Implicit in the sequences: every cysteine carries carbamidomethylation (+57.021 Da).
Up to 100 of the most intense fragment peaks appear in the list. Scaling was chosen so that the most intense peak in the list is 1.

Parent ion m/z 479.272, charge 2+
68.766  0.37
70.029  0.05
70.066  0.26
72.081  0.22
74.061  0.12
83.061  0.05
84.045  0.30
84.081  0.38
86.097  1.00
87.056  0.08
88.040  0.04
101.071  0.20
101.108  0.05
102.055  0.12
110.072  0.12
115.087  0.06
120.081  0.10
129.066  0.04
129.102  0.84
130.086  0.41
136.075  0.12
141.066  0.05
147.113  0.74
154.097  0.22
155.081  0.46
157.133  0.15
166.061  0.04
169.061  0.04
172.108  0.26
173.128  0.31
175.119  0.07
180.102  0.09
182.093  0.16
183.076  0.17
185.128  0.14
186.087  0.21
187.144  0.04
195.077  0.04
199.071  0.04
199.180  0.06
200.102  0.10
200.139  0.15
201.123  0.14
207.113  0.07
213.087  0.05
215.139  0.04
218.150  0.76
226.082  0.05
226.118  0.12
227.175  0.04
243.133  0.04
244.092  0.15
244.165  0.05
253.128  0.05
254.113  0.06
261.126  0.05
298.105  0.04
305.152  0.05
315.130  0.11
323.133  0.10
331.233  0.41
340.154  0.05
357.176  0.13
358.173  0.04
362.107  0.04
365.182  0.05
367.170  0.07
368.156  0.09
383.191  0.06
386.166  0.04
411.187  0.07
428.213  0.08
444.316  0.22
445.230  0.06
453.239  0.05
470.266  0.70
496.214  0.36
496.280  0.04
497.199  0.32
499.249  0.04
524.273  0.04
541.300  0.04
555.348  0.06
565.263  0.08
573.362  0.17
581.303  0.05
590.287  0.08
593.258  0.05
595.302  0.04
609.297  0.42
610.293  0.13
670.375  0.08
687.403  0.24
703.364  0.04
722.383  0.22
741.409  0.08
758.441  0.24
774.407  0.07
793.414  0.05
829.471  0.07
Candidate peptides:
  QAANELLAK (prob. 99%)
Chemical formula: C41H72N12O14
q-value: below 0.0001
Protein match: Spectrin beta chain (sptbn2, A0AB32TRJ9)
Residues: 1265-1273
Observed mass: 956.529 Da
Ions assigned:
mz,ion
84.045,imm(E-H2O)
84.081,imm(K-NH3)
86.097,imm(L/I)
87.056,imm(N)
101.071,a1
101.108,imm(K)
102.055,imm(E)
129.102,y1-H2O
130.086,y1-NH3
147.113,y1
157.133,int LA-CO
172.108,a2
182.093,b2-H2O
183.076,b2-NH3
185.128,int LA
186.087,int AN
199.180,int LL-CO
200.102,b2
200.139,y2-H2O
201.123,y2-NH3
215.139,int EL-CO
218.150,y2
226.082,int NE-H2O
227.175,int LL
243.133,int EL
244.092,int NE
253.128,b3-H2O
254.113,b3-NH3
315.130,int ANE
331.233,y3
357.176,int NEL
367.170,b4-H2O
368.156,b4-NH3
386.166,int AANE
428.213,int ANEL
444.316,y4
470.266,precursor-H2O(2+)
496.214,b5-H2O
497.199,b5-NH3
555.348,y5-H2O
573.362,y5
609.297,b6-H2O
670.375,y6-NH3
687.403,y6
722.383,b7-H2O
741.409,y7-NH3
758.441,y7
793.414,b8-H2O
829.471,y8

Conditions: The sample analysed here came from Danio rerio. Conditions of this sample: material: whole brain homogenate. The peptides result from digestion with trypsin. The spectra were recorded on Q Exactive.